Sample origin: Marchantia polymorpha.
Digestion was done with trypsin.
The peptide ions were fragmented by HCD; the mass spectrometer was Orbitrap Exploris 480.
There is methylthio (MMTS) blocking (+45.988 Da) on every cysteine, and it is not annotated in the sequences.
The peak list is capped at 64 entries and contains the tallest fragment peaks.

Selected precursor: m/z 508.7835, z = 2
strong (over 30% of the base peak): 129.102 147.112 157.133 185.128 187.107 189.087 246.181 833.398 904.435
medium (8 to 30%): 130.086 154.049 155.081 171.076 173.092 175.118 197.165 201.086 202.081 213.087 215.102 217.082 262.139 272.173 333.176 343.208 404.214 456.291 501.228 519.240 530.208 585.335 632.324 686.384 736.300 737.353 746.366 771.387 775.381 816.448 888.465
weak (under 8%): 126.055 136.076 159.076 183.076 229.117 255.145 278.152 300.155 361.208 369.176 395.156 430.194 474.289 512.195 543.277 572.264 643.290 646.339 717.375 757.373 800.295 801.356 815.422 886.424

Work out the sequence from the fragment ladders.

Converting the precursor at m/z 508.7835 (2+) to neutral mass gives 1015.552 Da.

y ladder, read from the C-terminal end, beginning with water plus a proton (19.018):
y1 147.112: +128.094 = K
y2 246.181: +99.069 = V
y3 361.208: +115.027 = D
y4 474.289: +113.081 = L/I
y6 646.339: +172.050 = a gap, perhaps D + G
y7 775.381: +129.042 = E
y8 888.465: +113.084 = L/I
From the last y ion up to MH+: 128.09 = K

b fragments, read from the N-terminus, starting with one proton (1.007):
b? 543.277: +542.270 = an unresolved gap
b? 771.387: +228.110 = a gap, perhaps D + L/I, or E + V, or M + P
Difference between MH+ less water and the last b ion: 227.16 = a gap, perhaps K + V

Reading, N- to C-terminus: KLE<172.050>LDVK (unresolved stretches are given as masses). Any L could be I.

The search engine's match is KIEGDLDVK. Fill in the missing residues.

172.050 Da is GD, whose residues add up to 172.048.
Total: 1015.555 Da calculated, 1015.552 Da from the precursor.

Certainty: 0.99
Explained peaks: y1-H2O at 129.102, y1-NH3 at 130.086, y1 at 147.112, y2 at 246.181, int(IEG) at 300.155, y3 at 361.208, y4 at 474.289, b5 at 543.277, y6 at 646.339, y7-H2O at 757.373, b7 at 771.387, y7 at 775.381, y8 at 888.465
Further peaks fit a co-eluting peptide: IASNLDAADK (2+, m/z 509.26): b2 at 185.128, y2 at 262.139, y3 at 333.176, y4 at 404.214, y5 at 519.240, y6 at 632.324, y7 at 746.366, y8 at 833.398, y9 at 904.435